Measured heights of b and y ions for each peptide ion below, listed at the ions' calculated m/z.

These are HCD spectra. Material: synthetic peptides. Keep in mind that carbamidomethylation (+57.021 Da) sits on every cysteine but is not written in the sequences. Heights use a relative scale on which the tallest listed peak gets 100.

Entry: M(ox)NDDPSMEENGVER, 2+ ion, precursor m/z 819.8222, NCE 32
1147.505 : 100 y10
832.380 : 21 y7
492.139 : 19 b4
262.086 : 16 b2
1050.452 : 16 y9
703.337 : 15 y6
963.420 : 15 y8
1262.532 : 15 y11
377.113 : 13 b3
574.294 : 12 y5
1377.559 : 12 y12
175.119 : 9 y1
460.251 : 9 y4
304.162 : 5 y2
1491.602 : 3 y13

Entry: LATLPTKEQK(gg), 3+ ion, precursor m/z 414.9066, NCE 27
422.730 : 100 y6++
844.452 : 60 y6
185.128 : 29 b2
286.176 : 16 b3
747.400 : 16 y5
261.156 : 10 y1
646.352 : 7 y4
479.272 : 5 y7++
389.214 : 4 y2
518.257 : 2 y3
957.536 : 2 y7

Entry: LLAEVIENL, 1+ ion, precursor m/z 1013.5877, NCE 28
526.324 : 100 b5
427.255 : 50 b4
639.408 : 36 b6
768.450 : 19 b7
298.213 : 12 b3
227.175 : 10 b2
246.145 : 9 y2
488.271 : 9 y4
882.493 : 8 b8
375.187 : 5 y3
587.340 : 4 y5
716.383 : 2 y6

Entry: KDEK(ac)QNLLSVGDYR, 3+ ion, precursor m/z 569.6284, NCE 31
696.331 : 100 y6
338.182 : 61 y2
785.379 : 43 b6
809.415 : 39 y7
510.231 : 34 y4
898.463 : 30 b7
449.735 : 28 b7++
393.193 : 20 b6++
609.299 : 19 y5
671.336 : 9 b5
543.277 : 7 b4
175.119 : 4 y1
336.172 : 4 b5++
1011.547 : 4 b8
244.129 : 3 b2
453.209 : 3 y3
685.352 : 3 b12++
305.153 : 2 y5++
373.172 : 2 b3
549.793 : 2 b9++
922.499 : 2 y8
1098.579 : 2 b9
1036.542 : 1 y9

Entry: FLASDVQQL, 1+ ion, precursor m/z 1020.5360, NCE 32
261.160 : 100 b2
534.256 : 81 b5
332.197 : 53 b3
633.324 : 42 b6
260.160 : 31 y2
761.383 : 24 b7
388.219 : 23 y3
419.229 : 13 b4
889.441 : 12 b8
132.102 : 9 y1
487.287 : 5 y4
760.384 : 4 y7
689.346 : 3 y6
602.314 : 2 y5

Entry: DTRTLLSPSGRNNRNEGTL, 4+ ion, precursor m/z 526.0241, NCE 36
657.829 : 100 y12++
701.345 : 39 y13++
587.315 : 35 b5
609.303 : 23 y11++
700.399 : 19 b6
438.888 : 14 y12+++
132.102 : 11 y1
474.231 : 9 b4
657.331 : 6 b18+++
565.787 : 5 y10++
757.887 : 5 y14++
787.431 : 5 b7
394.219 : 4 b7++
543.289 : 3 y15+++
604.642 : 3 b16+++
623.649 : 3 b17+++
217.082 : 2 b2
233.150 : 2 y2
294.161 : 2 b5++
350.703 : 2 b6++
373.183 : 2 b3
629.005 : 2 y17+++

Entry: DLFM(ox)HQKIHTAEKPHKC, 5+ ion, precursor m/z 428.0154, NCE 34
271.131 : 100 y4++
179.048 : 97 y1
307.143 : 74 y2
541.255 : 68 y4
538.616 : 64 y13+++
485.742 : 47 y8++
444.202 : 43 y3
369.850 : 36 y9+++
532.605 : 31 b13+++
229.118 : 28 b2
435.219 : 28 y7++
554.272 : 27 y9++
335.179 : 14 y5++
450.243 : 11 y11+++
669.350 : 11 y5
492.930 : 8 y12+++
869.430 : 8 y7
222.605 : 7 y3++
324.164 : 7 y8+++
587.628 : 7 y14+++
798.393 : 7 y6
970.477 : 7 y8
407.545 : 5 y10+++
610.814 : 5 y10++
674.861 : 5 y11++
738.891 : 5 y12++
807.420 : 1 y13++

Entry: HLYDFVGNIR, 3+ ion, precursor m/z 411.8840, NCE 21
459.267 : 100 y4
676.309 : 60 b5
529.241 : 27 b4
558.336 : 12 y5
251.150 : 6 b2
402.246 : 5 y3
279.672 : 4 y5++
175.119 : 2 y1
288.203 : 2 y2
414.214 : 2 b3
775.377 : 2 b6
230.137 : 1 y4++

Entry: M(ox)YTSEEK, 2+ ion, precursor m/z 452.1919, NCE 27
593.278 : 100 y5
492.230 : 41 y4
756.341 : 38 y6
276.155 : 36 y2
311.106 : 31 b2
147.113 : 21 y1
412.154 : 7 b3
405.198 : 5 y3

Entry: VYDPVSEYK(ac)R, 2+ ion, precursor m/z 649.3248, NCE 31
920.484 : 100 y7
724.362 : 72 y5
1035.510 : 43 y8
460.745 : 38 y7++
263.139 : 19 b2
378.166 : 19 b3
823.431 : 19 y6
508.288 : 15 y3
637.330 : 12 y4
175.119 : 8 y1
518.259 : 5 y8++
1198.574 : 5 y9
345.224 : 3 y2
475.219 : 2 b4
574.287 : 1 b5